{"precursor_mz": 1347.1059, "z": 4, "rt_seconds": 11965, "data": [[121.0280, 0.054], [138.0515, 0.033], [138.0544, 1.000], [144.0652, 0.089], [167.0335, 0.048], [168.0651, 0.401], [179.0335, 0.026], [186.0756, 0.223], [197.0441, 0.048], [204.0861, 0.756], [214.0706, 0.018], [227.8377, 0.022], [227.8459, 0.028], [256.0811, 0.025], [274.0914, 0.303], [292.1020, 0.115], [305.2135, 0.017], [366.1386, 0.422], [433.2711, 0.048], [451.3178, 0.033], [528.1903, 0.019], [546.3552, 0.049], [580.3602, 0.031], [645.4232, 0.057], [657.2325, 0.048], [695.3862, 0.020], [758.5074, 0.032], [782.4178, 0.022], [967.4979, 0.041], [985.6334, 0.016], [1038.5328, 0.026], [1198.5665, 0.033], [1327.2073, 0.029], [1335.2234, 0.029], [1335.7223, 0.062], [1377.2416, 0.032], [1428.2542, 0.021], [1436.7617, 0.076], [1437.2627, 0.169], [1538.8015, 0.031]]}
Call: [TMTpro]-QLVLNLTGNTLC[Carbamidomethyl]AGGASDEK[TMTpro] plus an N-glycan near 2716 Da; its composition is open (probable)
Neutral mass: 5384.394 Da
Peak assignments:
HexNAc fragment oxonium: 138.0544
HexNAc fragment oxonium: 144.0652
HexNAc-2H2O oxonium: 168.0651
HexNAc-H2O oxonium: 186.0756
HexNAc oxonium: 204.0861
NeuAc-H2O oxonium: 274.0914
NeuAc oxonium: 292.1020
cleaved tag: 305.2135
HexHexNAc oxonium: 366.1386
b1+: 433.2711
y1+: 451.3178
Hex2HexNAc oxonium: 528.1903
b2+: 546.3552
y2+: 580.3602
b3+: 645.4232
HexHexNAcNeuAc oxonium: 657.2325
y3+: 695.3862
b4+: 758.5074
y4+: 782.4178
y7+: 967.4979
b6+: 985.6334
y8+: 1038.5328
y9+: 1198.5665
Y0++: 1335.2234
Y0++ isotope: 1335.7223
Y1++: 1436.7617
Y1++ isotope: 1437.2627

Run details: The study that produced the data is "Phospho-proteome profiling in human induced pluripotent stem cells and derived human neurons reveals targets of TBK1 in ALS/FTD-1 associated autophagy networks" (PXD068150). Material from Homo sapiens was analysed. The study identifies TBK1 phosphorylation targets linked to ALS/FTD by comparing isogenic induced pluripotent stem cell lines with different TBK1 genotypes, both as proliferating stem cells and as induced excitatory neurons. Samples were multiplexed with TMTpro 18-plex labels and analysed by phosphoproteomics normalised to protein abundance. Experimental condition: method: TMTpro 18-plex, Orbitrap HCD MS2. The proteins had been digested by trypsin. Tandem mass spectra were obtained by HCD.